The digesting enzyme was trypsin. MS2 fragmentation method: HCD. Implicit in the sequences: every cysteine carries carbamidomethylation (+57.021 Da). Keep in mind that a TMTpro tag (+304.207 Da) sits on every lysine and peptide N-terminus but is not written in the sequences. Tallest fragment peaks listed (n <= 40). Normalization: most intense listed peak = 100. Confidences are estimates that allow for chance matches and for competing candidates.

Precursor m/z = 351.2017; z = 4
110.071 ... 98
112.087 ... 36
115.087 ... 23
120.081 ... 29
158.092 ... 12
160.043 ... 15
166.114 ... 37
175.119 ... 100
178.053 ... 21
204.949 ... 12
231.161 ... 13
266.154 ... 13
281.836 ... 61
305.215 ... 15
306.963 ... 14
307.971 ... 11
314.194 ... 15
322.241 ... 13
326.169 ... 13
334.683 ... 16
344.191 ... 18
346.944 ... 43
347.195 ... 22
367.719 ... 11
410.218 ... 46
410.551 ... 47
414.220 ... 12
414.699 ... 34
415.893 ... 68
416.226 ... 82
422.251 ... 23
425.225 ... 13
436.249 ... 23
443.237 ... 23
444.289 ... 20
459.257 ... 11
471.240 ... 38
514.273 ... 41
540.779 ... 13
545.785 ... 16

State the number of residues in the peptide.
8 residues long.

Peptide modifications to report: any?
No, nothing to report.

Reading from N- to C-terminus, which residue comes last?
The residue is arginine (R).

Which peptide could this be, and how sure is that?
RLCHAERR
ID confidence: high

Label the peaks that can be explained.
110.071 Imm-H
112.087 Imm-R-NH3
158.092 y1-NH3
166.114 y2^2
175.119 y1
231.161 b1^2
266.154 y4^2
305.215 whole tag
314.194 y2-NH3
326.169 y5-NH3^2
334.683 y5^2
346.944 parent-NH3^4
347.195 parent-NH3^4+i
367.719 b3^2
414.699 y6^2
436.249 b4^2
443.237 y3-NH3
471.240 y7^2
514.273 y4-NH3